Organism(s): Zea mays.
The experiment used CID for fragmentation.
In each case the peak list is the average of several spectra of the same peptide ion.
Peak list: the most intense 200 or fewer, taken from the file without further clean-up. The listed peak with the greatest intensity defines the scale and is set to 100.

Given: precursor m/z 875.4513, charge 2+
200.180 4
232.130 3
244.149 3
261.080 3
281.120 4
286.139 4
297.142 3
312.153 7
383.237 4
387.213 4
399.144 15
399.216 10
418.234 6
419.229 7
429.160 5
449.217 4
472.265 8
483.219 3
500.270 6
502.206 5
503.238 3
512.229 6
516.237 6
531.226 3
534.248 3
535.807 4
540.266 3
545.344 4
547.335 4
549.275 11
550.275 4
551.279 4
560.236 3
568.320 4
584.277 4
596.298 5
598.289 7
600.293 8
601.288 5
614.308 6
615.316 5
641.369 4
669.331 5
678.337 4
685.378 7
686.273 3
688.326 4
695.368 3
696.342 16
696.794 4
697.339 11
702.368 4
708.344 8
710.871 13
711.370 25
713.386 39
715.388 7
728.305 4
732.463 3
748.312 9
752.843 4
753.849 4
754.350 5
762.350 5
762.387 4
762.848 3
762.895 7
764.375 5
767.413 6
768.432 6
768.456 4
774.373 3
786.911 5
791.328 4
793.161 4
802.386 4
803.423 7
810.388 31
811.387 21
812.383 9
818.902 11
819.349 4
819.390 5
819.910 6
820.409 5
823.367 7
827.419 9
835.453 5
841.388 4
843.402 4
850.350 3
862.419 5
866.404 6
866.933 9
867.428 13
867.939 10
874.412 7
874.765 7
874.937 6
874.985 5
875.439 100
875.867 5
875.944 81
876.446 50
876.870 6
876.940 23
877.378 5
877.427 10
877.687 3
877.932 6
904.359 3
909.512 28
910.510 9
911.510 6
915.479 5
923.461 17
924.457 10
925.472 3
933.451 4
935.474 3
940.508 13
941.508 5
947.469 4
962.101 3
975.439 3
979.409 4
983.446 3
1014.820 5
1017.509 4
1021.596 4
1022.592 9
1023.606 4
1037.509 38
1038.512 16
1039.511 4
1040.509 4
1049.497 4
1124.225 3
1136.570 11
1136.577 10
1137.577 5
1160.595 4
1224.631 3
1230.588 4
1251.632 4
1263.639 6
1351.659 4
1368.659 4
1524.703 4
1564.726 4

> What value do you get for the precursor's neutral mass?
The value is 1748.888 Da, the product of (m/z − 1.00728) and 2.

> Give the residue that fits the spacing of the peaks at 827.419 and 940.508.
Gap 113.089: leucine or isoleucine (L/I), residue mass 113.084.

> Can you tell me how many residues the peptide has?
The peptide has 16 residues.

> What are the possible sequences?
ILGDTNVNINFMSVGR
ID confidence: 0.99

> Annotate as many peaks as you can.
y_4 418.234
y_5 549.275
y_6 696.342
y_7 810.388
y_8 923.461
y_9 1037.509
y_10 1136.577
y_12 1351.659
y_14(2+) 762.350
y_15(2+) 818.902
b_4 399.216
b_5 500.270
b_6 614.308
b_7 713.386
b_8 827.419
b_9 940.508
y_6-H2O 678.337
b_6-H2O 596.298
b_7-H2O 695.368
a_5 472.265
a_7 685.378
parent-NH3(2+) 866.933
parent(2+) 875.439
int(LGD) 286.139
y_5 M+1 550.275
b_6 M+1 615.316
y_6 M+1 697.339
y_14(2+) M+1 762.848
y_7 M+1 811.387
y_7 M+2 812.383
parent-NH3(2+) M+1 867.428
parent-NH3(2+) M+2 867.939
parent(2+) M+1 875.944
parent(2+) M+2 876.446
parent(2+) M+3 876.940
y_8 M+1 924.457
y_8 M+2 925.472
b_9 M+1 941.508
y_9 M+1 1038.512
y_9 M+2 1039.511
y_9 M+3 1040.509
y_10 M+1 1137.577